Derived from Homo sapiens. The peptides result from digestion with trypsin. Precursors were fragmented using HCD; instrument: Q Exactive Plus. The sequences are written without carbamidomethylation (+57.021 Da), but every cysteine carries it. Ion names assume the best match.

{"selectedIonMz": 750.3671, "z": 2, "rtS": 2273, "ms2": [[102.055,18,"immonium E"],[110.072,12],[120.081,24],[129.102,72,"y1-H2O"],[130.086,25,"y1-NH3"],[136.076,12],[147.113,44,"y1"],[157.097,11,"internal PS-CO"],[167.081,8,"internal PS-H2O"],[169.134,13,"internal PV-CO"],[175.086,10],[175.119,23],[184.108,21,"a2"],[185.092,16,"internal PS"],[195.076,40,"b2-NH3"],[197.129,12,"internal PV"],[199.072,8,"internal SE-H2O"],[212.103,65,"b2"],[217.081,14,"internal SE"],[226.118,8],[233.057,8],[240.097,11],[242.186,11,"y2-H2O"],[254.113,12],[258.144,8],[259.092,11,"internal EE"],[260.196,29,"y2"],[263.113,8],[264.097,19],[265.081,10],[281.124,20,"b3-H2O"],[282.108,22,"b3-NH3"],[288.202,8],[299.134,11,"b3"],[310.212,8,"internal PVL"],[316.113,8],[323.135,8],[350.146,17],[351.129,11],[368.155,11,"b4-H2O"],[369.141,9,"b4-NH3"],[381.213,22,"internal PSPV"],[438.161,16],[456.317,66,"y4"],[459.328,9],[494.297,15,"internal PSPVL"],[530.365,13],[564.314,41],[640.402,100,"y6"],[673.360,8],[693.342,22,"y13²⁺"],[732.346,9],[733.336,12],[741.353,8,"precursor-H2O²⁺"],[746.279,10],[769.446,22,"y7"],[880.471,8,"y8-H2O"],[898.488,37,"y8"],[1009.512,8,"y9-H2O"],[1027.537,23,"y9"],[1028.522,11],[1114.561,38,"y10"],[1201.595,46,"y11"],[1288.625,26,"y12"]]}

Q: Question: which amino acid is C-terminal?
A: Lysine, symbol K.

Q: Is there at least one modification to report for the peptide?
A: Modifications to report: none.

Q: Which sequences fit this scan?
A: NPSSSEEEPSPVLK
Confidence: secure, 99%
Alternative assignments: n/a